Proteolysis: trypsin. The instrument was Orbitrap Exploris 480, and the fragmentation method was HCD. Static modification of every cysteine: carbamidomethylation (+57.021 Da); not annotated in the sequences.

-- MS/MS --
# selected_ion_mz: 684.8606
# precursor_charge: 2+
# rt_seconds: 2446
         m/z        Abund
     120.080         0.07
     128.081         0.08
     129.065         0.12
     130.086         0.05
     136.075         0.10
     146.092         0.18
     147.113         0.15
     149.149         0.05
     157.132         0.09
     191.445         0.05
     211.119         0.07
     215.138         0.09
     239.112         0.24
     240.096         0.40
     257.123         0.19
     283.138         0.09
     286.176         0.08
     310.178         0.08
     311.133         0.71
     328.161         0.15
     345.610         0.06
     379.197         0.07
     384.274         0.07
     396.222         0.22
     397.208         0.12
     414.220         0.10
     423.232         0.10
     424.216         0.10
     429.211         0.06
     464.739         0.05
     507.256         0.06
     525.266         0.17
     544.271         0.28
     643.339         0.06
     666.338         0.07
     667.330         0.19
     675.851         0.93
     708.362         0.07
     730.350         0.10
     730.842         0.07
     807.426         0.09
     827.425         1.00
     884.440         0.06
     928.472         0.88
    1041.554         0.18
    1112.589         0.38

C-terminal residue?
K, that is, lysine.

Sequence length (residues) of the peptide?
A total of 12 residues.

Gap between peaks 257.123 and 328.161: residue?
It works out to 71.038, which fits alanine (A) (residue mass 71.037).

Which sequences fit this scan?
  QQAITPSVFSYK	0.99

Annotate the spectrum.
147.113 y1+; 310.178 y2+; 397.208 y3+; 544.271 y4+; 643.339 y5+; 827.425 y7+; 414.220 y7++; 928.472 y8+; 464.739 y8++; 1041.554 y9+; 1112.589 y10+; 257.123 b2+; 328.161 b3+; 130.086 y1-NH3+; 379.197 y3-H2O+; 239.112 b2-H2O+; 240.096 b2-NH3+; 311.133 b3-NH3+; 423.232 b4-H2O+; 424.216 b4-NH3+; 525.266 b5-NH3+; 708.362 b7-H2O+; 807.426 b8-H2O+; 675.851 parent-H2O++; 215.138 internal IT; 286.176 internal AIT; 120.080 immonium F; 136.075 immonium Y

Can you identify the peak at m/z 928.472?
That's y8+ at m/z 928.472, in other words the last 8 residues (TPSVFSYK), charge 1+.

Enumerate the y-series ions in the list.
y1, y2, y3, y4, y5, y7, y8, y9 and y10.

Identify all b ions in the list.
b2 and b3.

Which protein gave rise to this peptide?
Probable phosphoserine aminotransferase (F26H9.5, P91856), residues 219 to 230.